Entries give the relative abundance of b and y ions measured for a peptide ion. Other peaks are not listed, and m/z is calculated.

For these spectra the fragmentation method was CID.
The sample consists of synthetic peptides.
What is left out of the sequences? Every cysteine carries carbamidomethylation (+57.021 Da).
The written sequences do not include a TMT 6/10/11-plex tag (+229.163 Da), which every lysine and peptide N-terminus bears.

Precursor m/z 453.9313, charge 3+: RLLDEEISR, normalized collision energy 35
175.119=7 "y1";
193.639=4 "b1++";
250.181=2 "b2++";
262.151=7 "y2";
306.723=4 "b3++";
364.237=100 "b4++";
375.235=20 "y3";
386.271=2 "b1";
428.758=21 "b5++";
431.219=2 "y7++";
487.761=1 "y8++";
493.279=38 "b6++";
504.278=16 "y4";
549.821=22 "b7++";
593.337=21 "b8++";
612.439=1 "b3";
633.320=46 "y5";
748.347=7 "y6";
861.431=2 "y7";
985.552=2 "b6"

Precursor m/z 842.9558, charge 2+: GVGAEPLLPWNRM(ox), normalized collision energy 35
514.319=20 "b4";
643.361=60 "b5";
719.329=30 "y5";
760.433=100 "b12++";
853.498=20 "b7";
966.582=60 "b8";
1042.550=40 "y8"

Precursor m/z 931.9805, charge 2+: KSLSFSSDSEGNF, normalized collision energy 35
553.225=1 "y5";
554.842=4 "b6++";
587.428=5 "b1";
598.358=4 "b7++";
655.871=100 "b8++";
674.460=3 "b2";
699.387=13 "b9++";
755.284=11 "y7";
763.909=44 "b10++";
787.544=5 "b3";
792.419=18 "b11++";
849.441=95 "b12++";
874.576=5 "b4";
989.385=1 "y9";
1021.645=6 "b5";
1108.677=4 "b6";
1195.709=2 "b7";
1310.736=9 "b8";
1397.768=2 "b9";
1526.810=1 "b10";
1583.832=1 "b11"

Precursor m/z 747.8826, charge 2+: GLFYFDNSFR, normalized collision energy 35
287.192=9 "b1";
322.187=3 "y2";
400.276=14 "b2";
409.219=2 "y3";
523.262=97 "y4";
547.344=22 "b3";
548.248=5 "y8++";
638.289=6 "y5";
710.407=25 "b4";
785.358=7 "y6";
857.476=13 "b5";
948.421=14 "y7";
972.503=100 "b6";
1086.546=7 "b7";
1095.489=17 "y8";
1173.578=8 "b8";
1208.573=4 "y9";
1320.646=6 "b9"

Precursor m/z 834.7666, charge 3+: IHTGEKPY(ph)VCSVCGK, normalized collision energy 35
343.254=12 "b1";
346.702=2 "y4++";
376.276=13 "y1";
433.297=9 "y2";
470.233=2 "y6++";
480.313=8 "b2";
562.845=100 "b6++";
581.361=4 "b3";
593.328=22 "y3";
611.371=3 "b7++";
638.382=10 "b4";
641.282=2 "y8++";
689.809=12 "y9++";
692.396=12 "y4";
732.886=8 "b8++";
767.425=31 "b5";
779.428=10 "y5";
782.420=55 "b9++";
862.436=7 "b10++";
868.438=39 "y10++";
905.952=3 "b11++";
932.959=8 "y11++";
939.459=19 "y6";
961.469=15 "y12++";
1011.993=17 "y13++";
1035.501=2 "b13++";
1038.527=7 "y7";
1064.012=2 "b14++";
1080.523=28 "y14++";
1124.683=39 "b6";
1221.736=2 "b7";
1281.557=3 "y8";
1378.610=40 "y9"

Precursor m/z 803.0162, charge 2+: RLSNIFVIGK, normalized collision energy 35
376.276=33 "y1";
386.271=20 "b1";
407.261=1 "b5++";
433.297=100 "y2";
480.795=12 "b6++";
499.355=4 "b2";
530.329=18 "b7++";
546.381=77 "y3";
586.387=10 "b3";
615.382=3 "b9++";
645.450=40 "y4";
700.430=20 "b4";
792.518=30 "y5";
813.514=13 "b5";
905.602=19 "y6";
960.583=27 "b6";
1019.645=13 "y7";
1059.651=54 "b7";
1106.677=21 "y8";
1172.735=57 "b8";
1219.761=51 "y9";
1229.757=25 "b9"